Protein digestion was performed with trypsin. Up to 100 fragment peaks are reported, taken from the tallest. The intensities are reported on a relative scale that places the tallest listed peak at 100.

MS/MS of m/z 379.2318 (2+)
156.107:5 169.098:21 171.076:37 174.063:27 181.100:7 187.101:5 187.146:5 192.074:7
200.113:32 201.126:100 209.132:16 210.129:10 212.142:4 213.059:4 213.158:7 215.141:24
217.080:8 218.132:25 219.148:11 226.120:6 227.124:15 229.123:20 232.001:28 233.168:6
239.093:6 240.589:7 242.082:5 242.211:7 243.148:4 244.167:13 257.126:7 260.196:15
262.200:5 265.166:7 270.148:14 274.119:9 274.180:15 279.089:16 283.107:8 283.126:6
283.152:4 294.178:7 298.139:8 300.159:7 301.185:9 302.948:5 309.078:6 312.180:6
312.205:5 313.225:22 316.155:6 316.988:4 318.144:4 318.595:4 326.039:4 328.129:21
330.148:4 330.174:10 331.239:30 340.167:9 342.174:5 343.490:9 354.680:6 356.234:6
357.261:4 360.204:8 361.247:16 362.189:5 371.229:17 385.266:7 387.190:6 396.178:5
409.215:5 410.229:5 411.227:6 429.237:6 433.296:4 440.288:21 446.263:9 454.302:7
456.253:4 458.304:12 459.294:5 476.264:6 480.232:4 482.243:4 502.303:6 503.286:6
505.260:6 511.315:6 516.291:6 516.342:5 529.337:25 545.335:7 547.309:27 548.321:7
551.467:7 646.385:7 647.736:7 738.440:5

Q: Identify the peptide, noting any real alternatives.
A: DIAPTLK, 0.98

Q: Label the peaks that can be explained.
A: 201.126 is a(2), 229.123 is b(2), 260.196 is y(2), 265.166 is y(5)²⁺, 270.148 is APT internal, 300.159 is b(3), 361.247 is y(3), 440.288 is y(4)-H2O, 458.304 is y(4), 480.232 is b(5)-H2O, 511.315 is y(5)-H2O, 529.337 is y(5)

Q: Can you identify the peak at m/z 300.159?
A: The m/z 300.159 peak is b(3), meaning the first 3 residues (DIA), charge 1+.

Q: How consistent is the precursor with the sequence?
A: The m/z calculates to 379.2264, so the error is +14.4 ppm.